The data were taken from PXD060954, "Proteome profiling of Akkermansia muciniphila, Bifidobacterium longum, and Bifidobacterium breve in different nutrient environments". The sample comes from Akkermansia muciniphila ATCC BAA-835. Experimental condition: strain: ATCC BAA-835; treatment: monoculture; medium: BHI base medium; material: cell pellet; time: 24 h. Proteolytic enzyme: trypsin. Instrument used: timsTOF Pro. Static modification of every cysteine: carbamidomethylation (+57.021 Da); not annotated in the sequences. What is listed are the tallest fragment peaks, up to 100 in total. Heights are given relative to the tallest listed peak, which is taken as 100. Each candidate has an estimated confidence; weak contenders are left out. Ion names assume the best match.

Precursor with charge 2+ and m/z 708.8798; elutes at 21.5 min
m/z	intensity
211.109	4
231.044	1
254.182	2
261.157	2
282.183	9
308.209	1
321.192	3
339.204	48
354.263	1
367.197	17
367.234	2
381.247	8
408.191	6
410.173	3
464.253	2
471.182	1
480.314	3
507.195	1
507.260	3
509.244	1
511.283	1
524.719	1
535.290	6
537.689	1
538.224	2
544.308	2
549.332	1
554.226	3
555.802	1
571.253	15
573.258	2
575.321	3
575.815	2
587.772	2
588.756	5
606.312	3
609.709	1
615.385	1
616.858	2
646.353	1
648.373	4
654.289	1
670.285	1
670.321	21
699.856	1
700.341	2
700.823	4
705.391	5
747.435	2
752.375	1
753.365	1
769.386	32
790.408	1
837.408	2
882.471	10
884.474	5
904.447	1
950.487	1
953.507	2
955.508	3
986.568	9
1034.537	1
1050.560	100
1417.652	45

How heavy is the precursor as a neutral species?
1415.745 Da = 2 × (m/z − 1.00728).

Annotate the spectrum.
211.109: b2, 261.157: y2, 282.183: int. PAI, 339.204: a4, 367.197: b4, 381.247: int. VPAI, 408.191: y3, 410.173: int. VYM[Oxidation], 464.253: b5, 480.314: int. PAIVV, 509.244: int. VVYM[Oxidation], 535.290: b6, 554.226: y4-NH3, 571.253: y4, 575.321: y10++, 648.373: b7, 670.321: y5, 705.391: y6-CH4SO, 747.435: b8, 752.375: y6-NH3, 769.386: y6, 882.471: y7, 953.507: y8, 986.568: y9-CH4SO, 1050.560: y9

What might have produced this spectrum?
[Gln->pyro-Glu]-QVGVPAIVVYM[Oxidation]NK
Probability: 0.99

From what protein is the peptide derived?
Elongation factor Tu (tuf, B2UQY9), residues 125 to 137.

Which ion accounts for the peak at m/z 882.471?
m/z 882.471 is y7: the last 7 residues (IVVYMNK), charge 1+.